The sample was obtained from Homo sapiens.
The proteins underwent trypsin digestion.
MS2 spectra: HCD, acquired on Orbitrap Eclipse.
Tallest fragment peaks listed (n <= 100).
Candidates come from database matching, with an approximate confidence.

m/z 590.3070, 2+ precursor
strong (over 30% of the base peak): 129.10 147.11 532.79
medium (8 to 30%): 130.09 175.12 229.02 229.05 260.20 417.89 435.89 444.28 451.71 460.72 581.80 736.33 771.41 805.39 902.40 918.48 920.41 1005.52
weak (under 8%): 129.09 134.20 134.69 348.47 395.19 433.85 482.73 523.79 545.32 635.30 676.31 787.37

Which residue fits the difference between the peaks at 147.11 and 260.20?
Gap: 113.09 | Match: leucine or isoleucine (L/I) | Residue mass: 113.08

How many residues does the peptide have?
The peptide is 10 residues long.

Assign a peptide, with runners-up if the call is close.
DHRPETPSIK
Certainty: 99%

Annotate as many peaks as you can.
129.10  y1-H2O
130.09  y1-NH3
147.11  y1
260.20  y2
444.28  y4
451.71  b8-H2O++
460.72  b8++
523.79  y9-H2O++
532.79  y9++
545.32  y5
581.80  precursor-NH3++
635.30  b5
736.33  b6
771.41  y7
902.40  b8-H2O
920.41  b8